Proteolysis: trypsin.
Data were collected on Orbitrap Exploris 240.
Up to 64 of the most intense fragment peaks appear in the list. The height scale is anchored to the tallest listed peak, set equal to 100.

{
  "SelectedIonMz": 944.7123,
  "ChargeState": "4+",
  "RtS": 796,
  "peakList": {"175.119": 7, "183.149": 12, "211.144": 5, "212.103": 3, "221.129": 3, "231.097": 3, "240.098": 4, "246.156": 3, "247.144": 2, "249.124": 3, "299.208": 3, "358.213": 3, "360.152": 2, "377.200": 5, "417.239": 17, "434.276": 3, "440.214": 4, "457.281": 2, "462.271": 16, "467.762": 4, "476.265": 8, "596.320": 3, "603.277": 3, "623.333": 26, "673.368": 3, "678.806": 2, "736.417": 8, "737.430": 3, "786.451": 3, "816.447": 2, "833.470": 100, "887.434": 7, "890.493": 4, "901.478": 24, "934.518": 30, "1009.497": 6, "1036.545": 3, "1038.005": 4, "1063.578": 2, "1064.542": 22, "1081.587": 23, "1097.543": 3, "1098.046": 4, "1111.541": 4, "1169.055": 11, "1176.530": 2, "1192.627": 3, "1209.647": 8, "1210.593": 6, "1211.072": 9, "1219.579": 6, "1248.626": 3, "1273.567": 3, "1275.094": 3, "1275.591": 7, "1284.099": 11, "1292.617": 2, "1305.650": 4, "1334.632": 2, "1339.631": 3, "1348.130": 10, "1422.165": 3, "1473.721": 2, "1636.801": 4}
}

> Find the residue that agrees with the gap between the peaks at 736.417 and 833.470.
Subtraction gives 97.053, which matches the residue mass of proline (P) (97.053).

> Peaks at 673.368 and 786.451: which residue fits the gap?
The gap is 113.083, which matches leucine or isoleucine (L/I), residue mass 113.084.

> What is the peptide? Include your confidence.
1. KGIYPNLDYPSGPAYHLMGFDTEQFTPIFVMAR (0.99)

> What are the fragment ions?
  175.119 y1
  183.149 internal PI-CO
  211.144 internal PI
  212.103 internal PN
  221.129 internal FT-CO
  231.097 internal TE
  246.156 y2
  247.144 internal FV
  249.124 internal FT
  299.208 b3
  358.213 internal PIF
  377.200 y3
  417.239 y7^2
  434.276 a4
  440.214 internal PNLD
  457.281 internal PIFV
  462.271 b4
  467.762 y8^2
  476.265 y4
  596.320 y10-H2O^2
  603.277 internal PNLDY
  623.333 y5
  673.368 b6
  736.417 y6
  786.451 b7
  816.447 y7-NH3
  833.470 y7
  887.434 b16^2
  901.478 b8
  934.518 y8
  1009.497 b18^2
  1036.545 a9
  1038.005 b19^2
  1063.578 y9-H2O
  1064.542 b9
  1081.587 y9
  1111.541 b20^2
  1169.055 b21^2
  1192.627 y10-NH3
  1209.647 y10
  1211.072 b22-NH3^2
  1219.579 b22^2
  1248.626 b11
  1275.094 b23-H2O^2
  1275.591 b23-NH3^2
  1284.099 b23^2
  1305.650 b12
  1348.130 b24^2
  1636.801 b15

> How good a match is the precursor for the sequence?
theoretical_mz=944.7126; error=-0.4 ppm.

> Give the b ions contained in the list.
b3, b4, b6, b7, b8, b9, b11, b12, b15, b16, b18, b19, b20, b21, b22, b23 and b24.